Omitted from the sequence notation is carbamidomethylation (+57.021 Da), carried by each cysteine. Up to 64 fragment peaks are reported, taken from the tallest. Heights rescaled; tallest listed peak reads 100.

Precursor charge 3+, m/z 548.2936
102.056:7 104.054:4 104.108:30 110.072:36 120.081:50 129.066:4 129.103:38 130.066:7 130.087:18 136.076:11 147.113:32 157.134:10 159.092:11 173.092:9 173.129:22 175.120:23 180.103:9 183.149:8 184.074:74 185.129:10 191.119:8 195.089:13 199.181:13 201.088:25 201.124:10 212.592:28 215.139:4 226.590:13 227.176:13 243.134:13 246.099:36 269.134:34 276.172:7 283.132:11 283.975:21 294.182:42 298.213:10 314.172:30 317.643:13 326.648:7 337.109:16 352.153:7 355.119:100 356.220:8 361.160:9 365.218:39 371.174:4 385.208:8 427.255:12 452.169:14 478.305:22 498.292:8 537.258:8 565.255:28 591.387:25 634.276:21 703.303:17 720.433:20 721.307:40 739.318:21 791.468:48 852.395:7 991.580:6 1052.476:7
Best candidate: HGCPLSSLAELLAFK [confident, 99%]
Molecular formula: C74H119N19O21S | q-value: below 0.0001 | Species: Neurospora crassa | Precursor neutral mass: 1641.859 Da | Stretches of unproven order: H1-G2
Ion assignments: 102.056 (E immonium), 110.072 (H immonium), 120.081 (F immonium), 129.103 (y1-H2O), 130.087 (y1-NH3), 147.113 (y1), 157.134 (internal-LA-CO), 173.092 (internal-AE-CO), 173.129 (internal-LS-CO), 185.129 (internal-LA), 195.089 (b2), 199.181 (internal-LL-CO), 201.088 (internal-AE), 201.124 (internal-LS), 215.139 (internal-EL-CO), 226.590 (b4²⁺), 227.176 (internal-LL), 243.134 (internal-EL), 276.172 (y2-H2O), 283.132 (b5²⁺), 294.182 (y2), 298.213 (internal-LLA), 314.172 (internal-LAE), 317.643 (b6-H2O²⁺), 326.648 (b6²⁺), 337.109 (b3-H2O), 355.119 (b3), 356.220 (internal-ELL), 361.160 (b7-H2O²⁺), 365.218 (y3), 371.174 (internal-CPL), 385.208 (internal-PLSS), 427.255 (internal-LAEL), 452.169 (b4), 478.305 (y4), 498.292 (internal-PLSSL), 537.258 (a5), 565.255 (b5), 591.387 (y5), 634.276 (b6-H2O), 720.433 (y6), 721.307 (b7-H2O), 739.318 (b7), 791.468 (y7), 852.395 (b8), 991.580 (y9), 1052.476 (b10)

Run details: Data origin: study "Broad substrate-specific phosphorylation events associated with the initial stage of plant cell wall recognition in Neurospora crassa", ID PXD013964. Taxon: Neurospora crassa. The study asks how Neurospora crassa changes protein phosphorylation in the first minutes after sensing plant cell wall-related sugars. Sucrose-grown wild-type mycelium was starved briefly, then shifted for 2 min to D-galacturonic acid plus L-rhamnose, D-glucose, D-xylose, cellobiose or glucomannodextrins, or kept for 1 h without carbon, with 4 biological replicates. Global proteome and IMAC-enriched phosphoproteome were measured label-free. Experimental condition: strain: FGSC 2489; genotype: wild type; medium: Vogel's salts, pre-grown on 2% sucrose; treatment: D-xylose; dose: 2 mM; time: 2 minute. Peptides were generated by digestion with trypsin. Analysis was carried out on Q Exactive.